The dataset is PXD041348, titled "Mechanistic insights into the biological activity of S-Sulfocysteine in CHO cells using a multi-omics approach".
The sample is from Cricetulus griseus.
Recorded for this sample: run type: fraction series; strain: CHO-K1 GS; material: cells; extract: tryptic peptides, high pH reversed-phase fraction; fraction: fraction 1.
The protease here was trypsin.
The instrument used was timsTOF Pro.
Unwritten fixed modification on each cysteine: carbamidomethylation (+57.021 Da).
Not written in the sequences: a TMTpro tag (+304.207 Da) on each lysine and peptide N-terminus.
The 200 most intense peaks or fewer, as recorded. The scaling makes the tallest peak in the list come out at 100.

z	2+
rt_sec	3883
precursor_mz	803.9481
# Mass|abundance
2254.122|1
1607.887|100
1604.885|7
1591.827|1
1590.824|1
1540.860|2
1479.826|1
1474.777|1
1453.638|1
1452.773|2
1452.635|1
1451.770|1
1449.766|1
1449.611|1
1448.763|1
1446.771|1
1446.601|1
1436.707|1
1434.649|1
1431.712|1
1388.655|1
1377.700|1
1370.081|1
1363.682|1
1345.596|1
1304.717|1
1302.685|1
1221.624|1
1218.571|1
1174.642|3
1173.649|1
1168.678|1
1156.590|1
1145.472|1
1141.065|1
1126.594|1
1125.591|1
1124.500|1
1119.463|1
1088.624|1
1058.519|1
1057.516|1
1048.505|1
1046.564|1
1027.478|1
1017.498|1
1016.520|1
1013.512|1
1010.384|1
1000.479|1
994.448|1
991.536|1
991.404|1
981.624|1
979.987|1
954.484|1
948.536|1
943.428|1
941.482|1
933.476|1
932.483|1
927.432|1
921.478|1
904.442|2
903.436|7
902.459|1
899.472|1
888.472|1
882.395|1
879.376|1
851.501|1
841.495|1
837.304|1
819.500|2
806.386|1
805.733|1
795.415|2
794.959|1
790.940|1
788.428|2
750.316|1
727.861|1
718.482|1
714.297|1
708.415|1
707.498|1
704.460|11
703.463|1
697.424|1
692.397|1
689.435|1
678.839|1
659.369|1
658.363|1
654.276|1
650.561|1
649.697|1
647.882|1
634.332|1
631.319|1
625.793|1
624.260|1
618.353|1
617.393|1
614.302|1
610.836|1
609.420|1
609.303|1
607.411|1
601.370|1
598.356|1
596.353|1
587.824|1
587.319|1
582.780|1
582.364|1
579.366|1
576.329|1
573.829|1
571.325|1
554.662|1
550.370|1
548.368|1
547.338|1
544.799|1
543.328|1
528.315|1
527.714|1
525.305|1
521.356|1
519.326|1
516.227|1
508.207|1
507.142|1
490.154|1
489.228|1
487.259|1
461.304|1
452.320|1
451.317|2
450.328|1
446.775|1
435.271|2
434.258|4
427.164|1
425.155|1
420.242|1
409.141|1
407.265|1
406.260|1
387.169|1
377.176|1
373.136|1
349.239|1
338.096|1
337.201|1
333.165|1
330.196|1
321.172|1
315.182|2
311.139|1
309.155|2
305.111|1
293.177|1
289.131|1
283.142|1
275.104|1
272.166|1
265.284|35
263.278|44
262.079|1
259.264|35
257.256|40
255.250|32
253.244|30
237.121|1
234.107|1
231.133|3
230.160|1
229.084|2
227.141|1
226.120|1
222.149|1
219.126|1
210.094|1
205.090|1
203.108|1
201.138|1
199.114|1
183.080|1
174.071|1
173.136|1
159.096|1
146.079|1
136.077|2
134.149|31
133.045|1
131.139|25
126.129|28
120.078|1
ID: EPQEDPGVK
ID confidence: 0.55
Neutral mass: 1605.882 Da
Peak annotations:
126.13: reporter
131.14: reporter
134.15: reporter
406.26: a1
434.26: b1
451.32: y1
452.32: y1 isotope
587.32: y8++
607.41: y3
659.37: b3
704.46: y4
794.96: p-H2O++
819.50: y5
903.44: b5
904.44: b5 isotope
948.54: y6
1000.48: b6
1057.52: b7
1058.52: b7 isotope
1156.59: b8
1173.65: y8